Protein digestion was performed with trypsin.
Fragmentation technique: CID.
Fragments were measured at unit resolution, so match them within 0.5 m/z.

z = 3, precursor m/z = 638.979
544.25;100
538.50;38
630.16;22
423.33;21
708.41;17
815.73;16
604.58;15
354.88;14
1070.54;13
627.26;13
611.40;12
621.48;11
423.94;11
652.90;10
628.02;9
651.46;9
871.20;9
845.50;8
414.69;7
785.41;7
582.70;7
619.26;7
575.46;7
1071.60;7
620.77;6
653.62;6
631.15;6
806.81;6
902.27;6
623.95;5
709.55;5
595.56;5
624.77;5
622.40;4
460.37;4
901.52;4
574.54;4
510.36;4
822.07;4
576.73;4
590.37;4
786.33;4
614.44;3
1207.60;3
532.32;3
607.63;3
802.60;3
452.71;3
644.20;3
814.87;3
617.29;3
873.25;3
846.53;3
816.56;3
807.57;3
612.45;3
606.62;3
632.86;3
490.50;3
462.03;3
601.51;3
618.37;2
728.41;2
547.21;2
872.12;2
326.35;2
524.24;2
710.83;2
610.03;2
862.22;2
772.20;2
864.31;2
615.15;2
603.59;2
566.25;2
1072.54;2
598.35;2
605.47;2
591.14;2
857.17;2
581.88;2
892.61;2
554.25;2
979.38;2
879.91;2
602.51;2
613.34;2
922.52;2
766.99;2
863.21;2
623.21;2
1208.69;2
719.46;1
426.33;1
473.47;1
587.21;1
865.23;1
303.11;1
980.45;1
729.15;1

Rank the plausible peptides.
IGDPLDRSTDHGPQNHR
Probability: 99%

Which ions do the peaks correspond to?
651.46 [y5] | 708.41 [y6] | 845.50 [y7] | 423.33 [y7++] | 652.90 [y11++] | 815.73 [y14++] | 544.25 [y14+++] | 901.52 [y16++] | 611.40 [b6] | 1070.54 [b10] | 1207.60 [b11] | 604.58 [b11++] | 632.86 [b12++] | 802.60 [b15++] | 871.20 [b16++] | 354.88 [y6++ or y9+++] | 612.45 [b6 M+1] | 709.55 [y6 M+1] | 846.53 [y7 M+1] | 1071.60 [b10 M+1] | 1208.69 [b11 M+1]

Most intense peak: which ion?
That peak, m/z 544.25, is y14+++: the last 14 residues (PLDRSTDHGPQNHR), charge 3+.

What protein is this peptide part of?
PEST proteolytic signal-containing nuclear protein (CGI_10014314, K1QHH8), residues 820 to 836; the same sequence is also encoded elsewhere (other genes: 1).

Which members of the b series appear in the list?
b6, b10, b11, b12, b15 and b16.